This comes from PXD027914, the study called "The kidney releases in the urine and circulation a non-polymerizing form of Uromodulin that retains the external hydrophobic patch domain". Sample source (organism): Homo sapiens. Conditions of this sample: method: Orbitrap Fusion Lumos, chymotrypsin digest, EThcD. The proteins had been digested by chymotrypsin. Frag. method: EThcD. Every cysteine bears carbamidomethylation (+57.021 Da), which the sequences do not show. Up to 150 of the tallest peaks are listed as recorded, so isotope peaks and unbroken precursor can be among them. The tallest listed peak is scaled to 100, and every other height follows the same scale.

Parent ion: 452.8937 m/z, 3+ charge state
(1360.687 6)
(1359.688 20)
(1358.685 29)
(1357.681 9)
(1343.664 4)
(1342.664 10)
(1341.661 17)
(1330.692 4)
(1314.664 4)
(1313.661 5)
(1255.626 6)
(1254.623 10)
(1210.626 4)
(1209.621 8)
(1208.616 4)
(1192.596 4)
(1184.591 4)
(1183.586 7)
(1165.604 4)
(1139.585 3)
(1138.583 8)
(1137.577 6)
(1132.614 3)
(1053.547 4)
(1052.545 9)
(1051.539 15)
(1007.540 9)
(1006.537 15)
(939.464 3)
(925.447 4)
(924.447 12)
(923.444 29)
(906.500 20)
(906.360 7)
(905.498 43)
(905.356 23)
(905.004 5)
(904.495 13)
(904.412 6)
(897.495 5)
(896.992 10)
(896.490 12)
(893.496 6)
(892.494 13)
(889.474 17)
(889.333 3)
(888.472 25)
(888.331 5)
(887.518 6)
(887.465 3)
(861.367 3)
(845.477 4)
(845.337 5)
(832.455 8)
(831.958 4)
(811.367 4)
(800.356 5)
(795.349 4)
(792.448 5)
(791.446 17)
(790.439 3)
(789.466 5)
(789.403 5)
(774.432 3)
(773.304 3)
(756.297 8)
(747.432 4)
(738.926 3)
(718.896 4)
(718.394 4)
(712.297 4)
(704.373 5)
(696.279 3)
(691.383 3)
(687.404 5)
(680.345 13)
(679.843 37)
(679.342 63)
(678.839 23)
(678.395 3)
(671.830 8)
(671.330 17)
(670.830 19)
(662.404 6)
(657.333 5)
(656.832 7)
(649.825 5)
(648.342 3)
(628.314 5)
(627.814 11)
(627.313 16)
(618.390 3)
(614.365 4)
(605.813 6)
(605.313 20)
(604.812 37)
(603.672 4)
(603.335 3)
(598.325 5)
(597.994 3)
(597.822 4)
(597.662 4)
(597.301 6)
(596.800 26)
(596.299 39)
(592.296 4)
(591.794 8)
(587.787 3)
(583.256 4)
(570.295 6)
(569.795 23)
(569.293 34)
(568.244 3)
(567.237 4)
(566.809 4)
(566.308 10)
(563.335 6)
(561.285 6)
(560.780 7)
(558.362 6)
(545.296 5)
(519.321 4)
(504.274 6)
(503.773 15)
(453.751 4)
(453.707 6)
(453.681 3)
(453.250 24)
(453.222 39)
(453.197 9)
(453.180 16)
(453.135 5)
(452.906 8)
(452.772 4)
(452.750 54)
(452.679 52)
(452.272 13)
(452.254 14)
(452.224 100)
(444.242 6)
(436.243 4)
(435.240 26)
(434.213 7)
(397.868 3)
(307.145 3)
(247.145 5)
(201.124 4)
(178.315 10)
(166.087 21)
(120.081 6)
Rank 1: SAMKKVETNMAF
Assignment confidence: 99%
Monoisotopic mass: 1355.6577 Da
Precursor error: +1.1 ppm
Bond coverage: 11 of 11
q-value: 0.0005
Protein match: Plasma protease C1 inhibitor (SERPING1, P05155)
Species: Homo sapiens
Precursor neutral mass: 1355.659 Da
Order not shown by the fragments: none
Peaks accounted for: 120.08 = imm. F; 166.09 = y1; 307.15 = c3; 435.24 = c4; 436.24 = c4 isotope; 503.77 = c9^2; 504.27 = c9^2 isotope; 560.78 = b10^2; 561.29 = b10^2 isotope; 563.34 = c5; 567.24 = z5; 568.24 = z5+H; 569.29 = c10^2; 569.80 = c10^2 isotope; 570.30 = c10^2 2nd isotope; 583.26 = y5; 587.79 = b11-NH3^2; 591.79 = z10^2; 592.30 = z10^2 isotope; 596.30 = b11^2; 596.80 = b11^2 isotope; 597.30 = b11^2 2nd isotope; 604.81 = c11^2; 605.31 = c11^2 isotope; 605.81 = c11^2 2nd isotope; 627.31 = z11^2; 627.81 = z11^2 isotope; 628.31 = z11^2 2nd isotope; 678.84 = precursor^2; 696.28 = z6; 712.30 = y6; 790.44 = c7-H; 791.45 = c7; 792.45 = c7 isotope; 795.35 = z7; 811.37 = y7; 892.49 = c8; 893.50 = c8 isotope; 923.44 = z8; 924.45 = z8+H; 925.45 = z8+H isotope; 939.46 = y8; 1006.54 = c9; 1007.54 = c9 isotope; 1051.54 = z9; 1052.55 = z9+H; 1053.55 = z9+H isotope; 1137.58 = c10; 1138.58 = c10 isotope; 1139.59 = c10 2nd isotope; 1183.59 = z10+H; 1184.59 = z10+H isotope; 1208.62 = c11; 1254.62 = z11+H; 1255.63 = z11+H isotope